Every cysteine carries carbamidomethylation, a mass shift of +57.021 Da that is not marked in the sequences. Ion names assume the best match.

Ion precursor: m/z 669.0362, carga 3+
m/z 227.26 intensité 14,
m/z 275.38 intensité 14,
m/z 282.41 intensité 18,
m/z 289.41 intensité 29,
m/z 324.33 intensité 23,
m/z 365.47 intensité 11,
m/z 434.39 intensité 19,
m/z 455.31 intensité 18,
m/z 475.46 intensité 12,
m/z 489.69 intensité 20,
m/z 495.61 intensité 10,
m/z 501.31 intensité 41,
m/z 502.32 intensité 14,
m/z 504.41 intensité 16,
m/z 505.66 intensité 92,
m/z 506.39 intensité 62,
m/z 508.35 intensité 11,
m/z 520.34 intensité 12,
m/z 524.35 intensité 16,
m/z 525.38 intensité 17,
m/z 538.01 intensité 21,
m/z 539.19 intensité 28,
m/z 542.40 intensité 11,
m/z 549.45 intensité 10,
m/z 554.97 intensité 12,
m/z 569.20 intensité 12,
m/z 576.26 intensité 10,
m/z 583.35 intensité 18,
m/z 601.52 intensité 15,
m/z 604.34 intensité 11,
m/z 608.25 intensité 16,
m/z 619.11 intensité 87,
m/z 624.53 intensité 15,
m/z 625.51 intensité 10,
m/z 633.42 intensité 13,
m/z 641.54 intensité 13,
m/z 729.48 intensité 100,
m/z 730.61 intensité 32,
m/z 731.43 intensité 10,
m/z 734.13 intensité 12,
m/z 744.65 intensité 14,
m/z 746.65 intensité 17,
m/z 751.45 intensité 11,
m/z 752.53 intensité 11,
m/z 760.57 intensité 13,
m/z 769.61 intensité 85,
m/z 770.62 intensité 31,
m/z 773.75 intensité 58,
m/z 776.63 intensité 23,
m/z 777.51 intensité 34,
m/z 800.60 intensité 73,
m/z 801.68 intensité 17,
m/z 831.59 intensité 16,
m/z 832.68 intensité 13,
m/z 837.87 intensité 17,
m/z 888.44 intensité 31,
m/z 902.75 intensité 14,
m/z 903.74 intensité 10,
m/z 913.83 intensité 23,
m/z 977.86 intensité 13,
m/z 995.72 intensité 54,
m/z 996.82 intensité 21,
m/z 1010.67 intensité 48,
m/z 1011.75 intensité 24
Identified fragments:
| m/z | ion |
|---|---|
| 275.38 | y2 +KK |
| 729.48 | y7 |
| 365.47 | y7(2+) |
| 800.60 | y8 +A |
| 1010.67 | y10 +PL |
| 505.66 | y10(2+) |
| 619.11 | y12(2+) +PE |
| 773.75 | y15(2+) +PLV |
| 837.87 | y16(2+) +K |
| 888.44 | y17(2+) +T |
| 769.61 | b7 |
| 995.72 | b9 +PE |
| 744.65 | b14(2+) |
| 730.61 | y7 iso1 |
| 770.62 | b7 iso1 |
| 801.68 | y8 iso1 |
| 996.82 | b9 iso1 |
| 1011.75 | y10 iso1 |
Proposed sequence: TETKPLVPEPLAPNAGDKK [firm, 99%]
Molecular formula: C89H149N23O29
Precursor error: -1.2 ppm
Intensity explained: 51%
Cleavages seen: 9 of 18
Source protein: histone acetyltransferase (nej, M9MS40)
Neutral mass: 2004.087 Da
Order not shown by the fragments: T1-E2, P5-V7, P8-E9, P10-L11, P13-N14, A15-D17

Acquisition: In terms of species, the sample is from Drosophila melanogaster. Experimental condition: strain: S2; material: cells, immunoprecipitated gel band. Digest: trypsin. Precursors were fragmented using CID; instrument: LTQ Orbitrap Elite. Low-resolution MS/MS; allow 0.5 m/z on fragment masses.